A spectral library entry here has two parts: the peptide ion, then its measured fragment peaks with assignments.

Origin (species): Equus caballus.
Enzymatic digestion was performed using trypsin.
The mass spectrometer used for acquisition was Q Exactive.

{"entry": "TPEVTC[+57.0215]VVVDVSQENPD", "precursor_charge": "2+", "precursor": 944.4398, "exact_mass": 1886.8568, "MZ": [101.0715,115.0871,129.1026,130.0867,136.0761,147.1131,157.1089,199.1081,212.1398,215.1035,216.0987,226.1554,227.1028,228.1713,231.0980,244.1660,253.1784,254.1614,271.1881,311.0873,325.1878,326.1717,328.1144,328.1505,343.1985,345.1414,358.1407,361.1546,376.1508,424.2570,427.2204,489.2342,528.2682,618.2778,731.3611,787.3672,886.4359,895.9605,1100.5283,1537.7332,1538.7466], "RelativeIntensity": [2,9,26,4,8,4,12,4,4,4,7,5,4,9,44,23,4,11,100,8,7,5,5,5,4,6,5,4,7,4,7,7,3,9,5,7,6,4,4,6,7], "ion": ["imm. Q","","","","","","","b2","","","","","","","y2","","","","","","","internal PEV","y3-NH3","b3","","y3","","internal VTC[+57.0215]","","","b4","","b5","","","b7","b8","","b10","",""]}
Assignment confidence: 99%

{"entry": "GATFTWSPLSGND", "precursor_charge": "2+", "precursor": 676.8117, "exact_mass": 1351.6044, "MZ": [101.0715,117.0662,120.0812,129.0662,129.1024,130.0653,134.0456,136.0758,145.0610,147.1130,157.0974,157.1338,159.0767,159.0921,163.1120,171.1130,172.0715,173.1287,175.1190,183.1496,185.0923,201.1239,211.1442,212.1028,221.1289,230.1138,231.0613,231.1127,248.0878,249.1232,259.1045,260.0882,270.0725,280.1659,288.0833,288.1346,298.1773,332.1609,375.1151,392.1414,442.2576,450.5284,585.2525,602.2772,689.3093], "RelativeIntensity": [22,11,100,11,24,26,15,27,32,10,38,23,10,60,47,15,27,61,11,71,51,53,39,38,35,38,27,24,33,28,19,20,16,22,16,20,45,19,30,29,26,15,24,52,18], "ion": ["a2","","imm. F","b2","","","y1","","","","","","","imm. W","","","","","","","","","","b3-H2O","","b3","y2-NH3","","y2","","internal SGN","","","internal SPL-H2O","y3-NH3","","internal SPL","","y4-NH3","y4","","","y6-NH3","y6","y7"]}
Assignment confidence: 99%

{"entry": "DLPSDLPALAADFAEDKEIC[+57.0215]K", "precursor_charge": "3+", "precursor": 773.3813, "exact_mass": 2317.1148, "MZ": [115.0871,120.0812,129.1027,130.0866,133.0433,136.0761,141.1025,147.1132,156.1023,157.0975,157.1338,167.0819,169.0974,171.1127,183.1131,185.0925,185.1291,186.1239,201.1237,211.1443,229.1187,235.1081,240.1345,244.1294,258.1085,263.1030,282.1090,282.1819,289.1332,290.1181,300.1196,307.1440,311.1714,325.2237,326.1708,334.1398,353.2185,371.1927,385.2086,413.2039,420.2275,424.2564,484.2402,539.2832,549.2708,570.2753,581.2937,666.3861,677.3660,686.3412,694.3773,755.3686,792.3913,839.4121,921.4362,951.4744,992.4731,1139.5441,1254.5680,1325.6034,1371.6799,1396.6429,1509.7217,1677.8152], "RelativeIntensity": [4,29,14,8,4,15,23,9,6,16,5,8,53,2,7,15,7,3,90,3,10,13,4,4,6,5,25,26,4,3,100,32,4,5,4,5,12,4,27,20,7,6,4,11,8,6,12,2,13,4,5,7,7,15,9,4,15,12,14,14,4,18,4,6], "ion": ["","imm. F","y1-H2O","y1-NH3","imm. C(cam)","","internal PA-CO","y1","","internal PS-CO","internal AL-CO","internal PS-H2O","internal PA","","","internal PS","internal AL","","a2","internal LP","b2","internal DF-CO","","internal DK","internal AAD","internal DF","internal PSD-H2O","internal LPA","y2-H2O","y2-NH3","internal PSD","y2","","","b3","internal ADF","internal PALA","internal LAAD","a4","b4","y3","internal PALAA","","internal PALAAD","y4","y9(2+)","internal PSDLPA","","y5","","","y13(2+)","y6","y15(2+)","y7","","y8","y9","y10","y11","","y12","y13","y15"]}
Assignment confidence: 99%